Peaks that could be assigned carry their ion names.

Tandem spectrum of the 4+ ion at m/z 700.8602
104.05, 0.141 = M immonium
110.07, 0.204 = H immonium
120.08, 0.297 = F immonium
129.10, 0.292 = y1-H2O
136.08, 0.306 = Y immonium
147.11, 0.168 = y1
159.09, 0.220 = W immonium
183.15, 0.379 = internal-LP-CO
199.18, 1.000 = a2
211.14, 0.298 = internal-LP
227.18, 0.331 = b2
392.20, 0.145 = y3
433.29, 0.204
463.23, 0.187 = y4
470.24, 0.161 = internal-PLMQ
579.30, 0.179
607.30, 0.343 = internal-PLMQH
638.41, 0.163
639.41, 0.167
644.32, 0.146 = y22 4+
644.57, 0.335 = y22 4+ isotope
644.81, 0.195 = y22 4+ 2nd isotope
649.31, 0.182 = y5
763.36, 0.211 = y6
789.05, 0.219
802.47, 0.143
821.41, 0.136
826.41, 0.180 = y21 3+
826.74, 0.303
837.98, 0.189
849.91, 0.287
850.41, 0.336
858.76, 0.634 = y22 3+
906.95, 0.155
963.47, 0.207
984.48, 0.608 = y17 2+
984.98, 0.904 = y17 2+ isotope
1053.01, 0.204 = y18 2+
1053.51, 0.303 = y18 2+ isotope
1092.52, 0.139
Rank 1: LLPLMQHPALDRGDFYGLNWANMK, strong
Modifications: none; Backbone bonds with an ion: 9 of 23; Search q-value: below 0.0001; Organism: Akkermansia muciniphila; Observed mass: 2799.412 Da; Stretches of unproven order: L4-Q6, P8-L18, N22-M23

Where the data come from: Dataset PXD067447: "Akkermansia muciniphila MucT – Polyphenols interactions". This sample is of Akkermansia muciniphila ATCC BAA-835 origin. The sample: strain: MucT (ATCC BAA-835); material: cells; medium: basal medium; treatment: vehicle control; time: 21 h. Proteins were cut into peptides with trypsin. The instrument in this experiment was Orbitrap Exploris 480; ions were fragmented by HCD.